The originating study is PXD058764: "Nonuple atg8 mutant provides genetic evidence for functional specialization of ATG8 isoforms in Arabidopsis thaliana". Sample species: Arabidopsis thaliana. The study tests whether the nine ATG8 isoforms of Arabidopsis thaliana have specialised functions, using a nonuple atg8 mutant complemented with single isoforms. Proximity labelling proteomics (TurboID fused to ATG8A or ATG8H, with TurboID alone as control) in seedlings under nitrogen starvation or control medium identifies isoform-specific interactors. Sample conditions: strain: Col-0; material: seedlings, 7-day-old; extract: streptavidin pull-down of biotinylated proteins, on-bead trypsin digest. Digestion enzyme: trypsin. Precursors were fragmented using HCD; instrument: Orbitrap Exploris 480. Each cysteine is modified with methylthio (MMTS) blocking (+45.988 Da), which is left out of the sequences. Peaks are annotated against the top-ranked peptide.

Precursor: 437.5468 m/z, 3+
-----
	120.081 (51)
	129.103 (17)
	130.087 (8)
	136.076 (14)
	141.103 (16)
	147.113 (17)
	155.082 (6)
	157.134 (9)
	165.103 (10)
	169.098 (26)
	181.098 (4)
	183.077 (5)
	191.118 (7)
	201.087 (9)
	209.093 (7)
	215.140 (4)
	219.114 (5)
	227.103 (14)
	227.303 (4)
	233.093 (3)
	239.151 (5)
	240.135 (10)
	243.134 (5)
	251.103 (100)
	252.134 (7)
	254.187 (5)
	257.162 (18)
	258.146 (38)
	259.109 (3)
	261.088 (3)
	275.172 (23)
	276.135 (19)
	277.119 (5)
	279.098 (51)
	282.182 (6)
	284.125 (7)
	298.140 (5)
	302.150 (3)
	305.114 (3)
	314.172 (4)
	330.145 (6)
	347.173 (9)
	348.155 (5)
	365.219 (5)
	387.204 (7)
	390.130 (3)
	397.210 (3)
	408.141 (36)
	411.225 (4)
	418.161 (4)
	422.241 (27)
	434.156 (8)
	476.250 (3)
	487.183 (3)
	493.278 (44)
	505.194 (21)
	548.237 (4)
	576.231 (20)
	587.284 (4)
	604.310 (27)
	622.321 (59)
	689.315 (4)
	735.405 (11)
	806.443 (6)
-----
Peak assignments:
147.113,y1
275.172,y2
422.241,y3
493.278,y4
622.321,y5
735.405,y6
806.443,y7
279.098,b2
408.141,b3
505.194,b4
576.231,b5
689.315,b6
129.103,y1-H2O
130.087,y1-NH3
257.162,y2-H2O
258.146,y2-NH3
476.250,y4-NH3
604.310,y5-H2O
261.088,b2-H2O
390.130,b3-H2O
487.183,b4-H2O
251.103,a2
548.237,a5
141.103,PA-CO internal
169.098,PA internal
183.077,EA-H2O internal
191.118,AF-CO internal
201.087,EA internal
209.093,EP-H2O internal
215.140,IE-CO internal
219.114,AF internal
227.103,EP internal
243.134,IE internal
276.135,FQ internal
282.182,PAI internal
298.140,EPA internal
314.172,AIE internal
330.145,EAF-H2O internal
347.173,AFQ internal
348.155,EAF internal
411.225,EPAI internal
120.081,immonium F
136.076,immonium Y
Suggested sequence: DYEPAIEAFQK
Match probability: 99%
Chemical formula: C60H87N13O20
Monoisotopic mass: 1309.6190 Da
Backbone bonds with an ion: 9 of 10
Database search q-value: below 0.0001
Order not fixed by the main ion series: D1-Y2